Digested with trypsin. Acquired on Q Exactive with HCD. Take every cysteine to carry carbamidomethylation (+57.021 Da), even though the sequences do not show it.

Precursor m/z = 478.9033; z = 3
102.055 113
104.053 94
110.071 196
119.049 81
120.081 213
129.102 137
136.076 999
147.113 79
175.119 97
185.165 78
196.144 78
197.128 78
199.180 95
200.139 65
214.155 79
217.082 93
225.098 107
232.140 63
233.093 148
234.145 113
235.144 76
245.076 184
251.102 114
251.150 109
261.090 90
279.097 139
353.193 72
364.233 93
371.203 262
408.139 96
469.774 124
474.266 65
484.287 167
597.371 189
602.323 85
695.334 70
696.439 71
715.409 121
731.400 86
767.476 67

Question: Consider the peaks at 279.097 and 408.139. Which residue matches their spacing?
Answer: For a gap of 129.042, the match is glutamate (E), with residue mass 129.043.

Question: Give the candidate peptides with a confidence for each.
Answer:
* YDEMEAVIIHSK [confident, 99%]

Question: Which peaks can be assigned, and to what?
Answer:
y1	147.113
y2	234.145
y3	371.203
y4	484.287
y5	597.371
y6	696.439
y7	767.476
b2	279.097
b3	408.139
y1-H2O	129.102
y3-H2O	353.193
b2-H2O	261.090
a2	251.102
internal-DE-CO	217.082
internal-HS	225.098
internal-DE	245.076
internal-IH	251.150
internal-IIH	364.233
immonium E	102.055
immonium M	104.053
immonium H	110.071
immonium Y	136.076

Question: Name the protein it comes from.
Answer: Putative oxidoreductase (yulF, K7RZV4, Tepidanaerobacter acetatoxydans), residues 219 to 230.

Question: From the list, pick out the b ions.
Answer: b2 and b3.

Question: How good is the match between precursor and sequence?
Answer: The mass error is +1.4 ppm, as the calculated m/z is 478.9026.

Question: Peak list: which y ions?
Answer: y1, y2, y3, y4, y5, y6 and y7.